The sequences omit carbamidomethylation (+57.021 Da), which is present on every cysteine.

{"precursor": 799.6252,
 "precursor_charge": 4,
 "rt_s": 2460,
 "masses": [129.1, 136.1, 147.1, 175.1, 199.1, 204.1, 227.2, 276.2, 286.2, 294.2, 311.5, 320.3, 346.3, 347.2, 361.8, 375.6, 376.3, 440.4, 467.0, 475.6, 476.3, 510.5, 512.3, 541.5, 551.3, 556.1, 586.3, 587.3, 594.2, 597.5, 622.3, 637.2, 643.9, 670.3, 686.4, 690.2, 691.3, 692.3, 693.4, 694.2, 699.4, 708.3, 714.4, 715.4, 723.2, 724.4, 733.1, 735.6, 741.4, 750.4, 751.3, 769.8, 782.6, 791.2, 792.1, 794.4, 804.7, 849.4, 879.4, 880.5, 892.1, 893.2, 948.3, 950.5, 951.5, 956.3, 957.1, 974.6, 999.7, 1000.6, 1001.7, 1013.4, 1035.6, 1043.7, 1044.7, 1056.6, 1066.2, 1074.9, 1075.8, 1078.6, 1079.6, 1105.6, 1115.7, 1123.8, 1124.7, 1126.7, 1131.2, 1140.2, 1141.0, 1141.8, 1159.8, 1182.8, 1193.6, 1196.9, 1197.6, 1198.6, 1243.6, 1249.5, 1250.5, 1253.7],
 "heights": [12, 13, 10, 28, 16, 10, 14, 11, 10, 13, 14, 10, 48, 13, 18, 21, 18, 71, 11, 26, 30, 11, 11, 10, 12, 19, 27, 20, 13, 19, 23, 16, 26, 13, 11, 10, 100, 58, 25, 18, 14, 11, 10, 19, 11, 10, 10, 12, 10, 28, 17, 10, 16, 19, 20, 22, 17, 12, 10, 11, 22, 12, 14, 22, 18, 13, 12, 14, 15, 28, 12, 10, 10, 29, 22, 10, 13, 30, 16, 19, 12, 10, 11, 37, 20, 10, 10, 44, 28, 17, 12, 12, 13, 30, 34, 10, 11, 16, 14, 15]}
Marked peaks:
175.1: y1
594.2: y5
691.3: y6
346.3: y6^2
1105.6: y10
1249.5: y12
750.4: y14^2
892.1: y17^2
956.3: y18^2
999.7: y19^2
294.2: b2
551.3: b4
622.3: b5
880.5: b7
476.3: b8^2
1074.9: b20^2
1140.2: b21^2
1196.9: b22^2
129.1: a1
276.2: b4^2 or b2-H2O
692.3: y6 iso1
1250.5: y12 iso1
Leading candidate: RHQEAQ(+0.98)EACSSQGLILHGSGMLLPCGSDR
Estimated confidence: moderate
Alternative assignments: RHQEAQEACSSQ(+0.98)GLILHGSGMLLPCGSDR, very weak
Species: Homo sapiens

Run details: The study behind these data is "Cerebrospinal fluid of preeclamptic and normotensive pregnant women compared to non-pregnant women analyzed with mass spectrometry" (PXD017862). Biological source: Homo sapiens. Conditions of this sample: material: cerebrospinal fluid; clinical group: non-pregnant. Digestion enzyme: trypsin. Fragmentation: HCD; instrument: Orbitrap Fusion Lumos. Low-resolution MS/MS; allow 0.5 m/z on fragment masses.